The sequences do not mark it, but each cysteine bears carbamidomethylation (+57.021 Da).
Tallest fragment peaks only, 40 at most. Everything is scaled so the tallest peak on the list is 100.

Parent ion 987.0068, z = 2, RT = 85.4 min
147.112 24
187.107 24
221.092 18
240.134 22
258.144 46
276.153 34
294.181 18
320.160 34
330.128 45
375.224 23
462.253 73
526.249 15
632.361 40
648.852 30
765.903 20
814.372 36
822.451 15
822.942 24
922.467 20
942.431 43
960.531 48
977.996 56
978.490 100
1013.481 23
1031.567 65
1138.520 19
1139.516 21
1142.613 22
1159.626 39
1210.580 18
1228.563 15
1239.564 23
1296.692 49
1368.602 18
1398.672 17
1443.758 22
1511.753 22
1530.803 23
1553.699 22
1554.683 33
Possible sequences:
1) EAEISFHQAGGTIGISVEK (confidence 0.99)
Calculated mass: 1971.9902 Da | Precursor mass error: +4.5 ppm | Matched intensity: 77% | Bond coverage: 15 of 18 | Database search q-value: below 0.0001 | Protein match: 3-hydroxyisobutyrate dehydrogenase (BATR1942_02815, A0ABM5LUM6) | Stretches of unproven order: A2-E3, G10-T12
Peak assignments: 147.112 is y1 | 187.107 is internal-SV | 258.144 is y2-H2O | 276.153 is y2 | 330.128 is b3 | 375.224 is y3 | 462.253 is y4 | 632.361 is y6 | 648.852 is y13 2+ | 765.903 is y15 2+ | 814.372 is b7 | 822.451 is y16 2+ | 922.467 is y18 2+ | 942.431 is b8 | 960.531 is y10 | 977.996 is precursor-H2O 2+ | 978.490 is precursor-NH3 2+ | 1013.481 is b9 | 1031.567 is y11 | 1142.613 is y12-NH3 | 1159.626 is y12 | 1228.563 is b12 | 1296.692 is y13 | 1398.672 is b14 | 1443.758 is y14 | 1511.753 is b15 | 1530.803 is y15

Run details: This one is from Bacillus atrophaeus ATCC 9372. The sample: strain: ATCC 9372; material: spores; extract: SDS-PAGE single band, trypsin digest. Digestion of the proteins employed trypsin. Spectra were acquired on Q Exactive HF.